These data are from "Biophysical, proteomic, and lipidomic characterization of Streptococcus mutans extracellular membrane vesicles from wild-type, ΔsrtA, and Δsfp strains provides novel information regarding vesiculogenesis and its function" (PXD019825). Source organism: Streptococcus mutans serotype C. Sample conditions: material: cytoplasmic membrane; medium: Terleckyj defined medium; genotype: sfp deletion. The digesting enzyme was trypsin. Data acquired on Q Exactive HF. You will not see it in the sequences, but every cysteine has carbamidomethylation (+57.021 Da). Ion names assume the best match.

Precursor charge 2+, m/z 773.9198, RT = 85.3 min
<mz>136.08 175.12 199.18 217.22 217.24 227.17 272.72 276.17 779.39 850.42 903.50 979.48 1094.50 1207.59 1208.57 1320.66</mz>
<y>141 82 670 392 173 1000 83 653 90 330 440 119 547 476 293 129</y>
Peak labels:
m/z 175.12: y1 +R
m/z 276.17: y2 +T
m/z 779.39: y7
m/z 850.42: y8 +A
m/z 979.48: y9 +E
m/z 1094.50: y10 +D
m/z 1207.59: y11 +L
m/z 1320.66: y12 +I
m/z 227.17: b2 +IL
m/z 199.18: a2
Candidate peptides:
1. ILILDEATSSIDTR: 99%
Formula: C66H115N17O25 | Monoisotopic mass: 1545.8250 Da | Precursor mass error: +0.0 ppm | Cleavages seen: 8 of 13 | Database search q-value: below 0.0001 | Organism: Streptococcus mutans | Neutral mass: 1545.825 Da | Residues the ladder does not order: T8-D12